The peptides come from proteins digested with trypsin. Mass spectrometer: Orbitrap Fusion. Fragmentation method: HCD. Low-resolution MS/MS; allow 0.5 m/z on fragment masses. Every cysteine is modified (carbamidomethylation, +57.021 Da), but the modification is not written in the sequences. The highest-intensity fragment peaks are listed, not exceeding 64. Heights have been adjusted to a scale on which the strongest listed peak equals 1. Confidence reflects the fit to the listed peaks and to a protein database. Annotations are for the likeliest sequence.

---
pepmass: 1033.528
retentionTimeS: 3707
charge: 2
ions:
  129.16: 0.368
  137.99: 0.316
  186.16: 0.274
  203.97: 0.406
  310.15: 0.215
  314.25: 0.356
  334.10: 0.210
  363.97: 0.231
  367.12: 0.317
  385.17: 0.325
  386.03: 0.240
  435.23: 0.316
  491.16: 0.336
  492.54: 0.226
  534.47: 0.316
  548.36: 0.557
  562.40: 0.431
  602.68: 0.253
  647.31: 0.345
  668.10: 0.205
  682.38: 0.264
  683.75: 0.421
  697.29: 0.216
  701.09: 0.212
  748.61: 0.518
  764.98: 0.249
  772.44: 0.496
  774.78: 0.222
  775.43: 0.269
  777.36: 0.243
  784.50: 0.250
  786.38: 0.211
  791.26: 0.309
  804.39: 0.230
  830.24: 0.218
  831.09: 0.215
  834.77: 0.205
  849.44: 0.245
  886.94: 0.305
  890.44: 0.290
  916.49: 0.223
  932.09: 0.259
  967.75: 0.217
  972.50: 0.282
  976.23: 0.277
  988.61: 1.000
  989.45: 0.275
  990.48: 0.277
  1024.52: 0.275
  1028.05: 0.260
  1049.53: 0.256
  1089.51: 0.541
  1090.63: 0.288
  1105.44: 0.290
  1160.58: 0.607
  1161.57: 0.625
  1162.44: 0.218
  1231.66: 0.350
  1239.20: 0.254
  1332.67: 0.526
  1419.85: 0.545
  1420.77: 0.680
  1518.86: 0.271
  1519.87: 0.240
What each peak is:
y1-H2O	129.16
b3	314.25
b4-H2O	367.12
b4	385.17
y4	491.16
b5	548.36
y5	562.40
b6	647.31
y9	988.61
y9 iso1	989.45
prec-H2O++	1024.52
y10	1089.51
y10 iso1	1090.63
y11	1160.58
y12	1231.66
y13	1332.67
y14	1419.85
y15	1518.86
y15 iso1	1519.87
Plausible peptides:
- AIEAYVSTAATPITDACAIK	secure, 99%
Modifications: only the fixed ones; Molecular formula: C90H148N22O31S; Calculated monoisotopic mass: 2065.0402 Da; Intensity explained: 38%; Bonds covered: 11 of 19; Cleavage: one end was not made by the enzyme; Stretches of unproven order: A1-E3, P12-D15, C17-K20